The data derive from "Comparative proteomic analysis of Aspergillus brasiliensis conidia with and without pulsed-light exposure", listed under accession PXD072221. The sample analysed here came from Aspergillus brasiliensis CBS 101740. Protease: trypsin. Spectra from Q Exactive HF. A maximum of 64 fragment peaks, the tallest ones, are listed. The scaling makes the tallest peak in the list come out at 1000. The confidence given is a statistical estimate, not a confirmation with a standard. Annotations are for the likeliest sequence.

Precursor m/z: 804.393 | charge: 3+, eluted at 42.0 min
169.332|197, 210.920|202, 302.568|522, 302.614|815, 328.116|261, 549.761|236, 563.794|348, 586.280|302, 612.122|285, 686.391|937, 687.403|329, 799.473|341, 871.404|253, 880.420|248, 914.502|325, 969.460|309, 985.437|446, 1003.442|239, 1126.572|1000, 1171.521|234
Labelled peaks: 686.39 -> y6 | 799.47 -> y7 +L | 914.50 -> y8 +D | 1126.57 -> y10 +PD | 563.79 -> y10^2+ | 871.40 -> b8 | 985.44 -> b9 +N | 1171.52 -> b10 +W
Peptide: DRPGNM(ox)LANWNPDDLPASQKR (confidence 0.90)
Mods: oxidation on M6
Molecular formula: C101H159N33O34S
Backbone bonds with an ion: 7 of 20
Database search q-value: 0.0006
Protein match: Transcriptional repressor Tup1 N-terminal domain-containing protein (ASPBRDRAFT_77492, A0A1L9UC97)
Position in protein: 237-257
Neutral mass: 2410.157 Da